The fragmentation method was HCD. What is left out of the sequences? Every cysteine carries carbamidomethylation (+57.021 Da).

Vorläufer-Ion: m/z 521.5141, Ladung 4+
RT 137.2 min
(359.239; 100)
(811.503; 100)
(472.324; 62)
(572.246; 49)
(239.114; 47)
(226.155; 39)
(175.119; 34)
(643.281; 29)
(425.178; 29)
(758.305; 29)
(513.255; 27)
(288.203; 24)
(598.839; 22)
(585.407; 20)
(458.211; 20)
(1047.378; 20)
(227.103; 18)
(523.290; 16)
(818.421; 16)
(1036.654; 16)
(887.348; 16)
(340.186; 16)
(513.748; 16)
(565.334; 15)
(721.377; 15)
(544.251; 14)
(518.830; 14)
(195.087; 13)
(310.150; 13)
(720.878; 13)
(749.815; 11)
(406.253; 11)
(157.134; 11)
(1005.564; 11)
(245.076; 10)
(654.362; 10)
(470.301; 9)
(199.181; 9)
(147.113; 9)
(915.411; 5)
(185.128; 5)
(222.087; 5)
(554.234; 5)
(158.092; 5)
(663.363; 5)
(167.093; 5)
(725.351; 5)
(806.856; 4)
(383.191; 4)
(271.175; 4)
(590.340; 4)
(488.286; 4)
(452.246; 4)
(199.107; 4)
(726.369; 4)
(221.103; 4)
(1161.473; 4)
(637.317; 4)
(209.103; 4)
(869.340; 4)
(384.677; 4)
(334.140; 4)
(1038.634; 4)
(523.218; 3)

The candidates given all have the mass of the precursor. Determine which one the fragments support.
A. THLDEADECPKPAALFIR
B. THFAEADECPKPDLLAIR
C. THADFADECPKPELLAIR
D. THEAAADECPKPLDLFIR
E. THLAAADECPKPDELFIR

Choose C, THADFADECPKPELLAIR. Matched b and y ions by option: 3 for A, 7 for B, 22 for C, 3 for D and 3 for E.

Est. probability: 99%
What each peak is:
- 157.134: int LA-CO
- 158.092: y1-NH3
- 175.119: y1
- 185.128: int LA
- 199.107: int PE-CO
- 209.103: int HA
- 221.103: b2-H2O
- 226.155: int PK
- 227.103: int PE
- 239.114: b2
- 245.076: int DE
- 271.175: y2-NH3
- 288.203: y2
- 310.150: b3
- 334.140: int ADF
- 340.186: int PEL
- 359.239: y3
- 406.253: y7(2+)
- 425.178: b4
- 452.246: int PKPE
- 470.301: y8(2+)
- 472.324: y4
- 518.830: y9(2+)
- 544.251: a5
- 554.234: b5-H2O
- 565.334: int PKPEL
- 572.246: b5
- 585.407: y5
- 598.839: y10(2+)
- 643.281: b6
- 654.362: y11-H2O(2+)
- 663.363: y11(2+)
- 720.878: y12(2+)
- 721.377: y12(2+) isotope
- 749.815: b13(2+)
- 758.305: b7
- 811.503: y7
- 869.340: b8-H2O
- 887.348: b8
- 1036.654: y9
- 1047.378: b9